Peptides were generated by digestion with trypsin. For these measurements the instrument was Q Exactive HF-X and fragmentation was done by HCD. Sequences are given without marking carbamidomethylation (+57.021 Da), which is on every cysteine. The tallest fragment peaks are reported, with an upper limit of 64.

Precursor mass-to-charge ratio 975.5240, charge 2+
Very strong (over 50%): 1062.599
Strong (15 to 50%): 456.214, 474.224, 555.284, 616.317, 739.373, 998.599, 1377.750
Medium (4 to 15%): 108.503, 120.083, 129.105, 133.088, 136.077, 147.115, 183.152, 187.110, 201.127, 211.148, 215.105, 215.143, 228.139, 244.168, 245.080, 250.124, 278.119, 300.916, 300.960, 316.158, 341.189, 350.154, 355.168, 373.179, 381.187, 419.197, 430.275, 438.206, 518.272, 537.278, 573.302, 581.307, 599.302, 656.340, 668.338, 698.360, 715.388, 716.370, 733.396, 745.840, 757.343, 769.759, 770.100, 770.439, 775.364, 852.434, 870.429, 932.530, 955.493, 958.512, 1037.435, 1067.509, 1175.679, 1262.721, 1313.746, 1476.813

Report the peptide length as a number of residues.
19 residues in total.

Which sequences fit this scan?
DVTGTVDSIPLIASSIM(ox)SK (0.99)

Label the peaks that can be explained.
y1-H2O (129.105) | y1 (147.115) | internal-IP-CO (183.152) | a2 (187.110) | internal-VT (201.127) | internal-IP (211.148) | b2 (215.105) | b3 (316.158) | b4-H2O (355.168) | b4 (373.179) | y3 (381.187) | y4-CH4SO (430.275) | b5-H2O (456.214) | b5 (474.224) | b6-H2O (555.284) | b6 (573.302) | y5 (581.307) | y6 (668.338) | y7 (739.373) | b8-H2O (757.343) | b8 (775.364) | b9-H2O (870.429) | y10-CH4SO (998.599) | y10 (1062.599) | y11 (1175.679) | y12 (1262.721) | y13-CH4SO (1313.746) | y13 (1377.750) | y14 (1476.813)

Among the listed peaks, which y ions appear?
y1, y3, y5, y6, y7, y10, y11, y12, y13 and y14.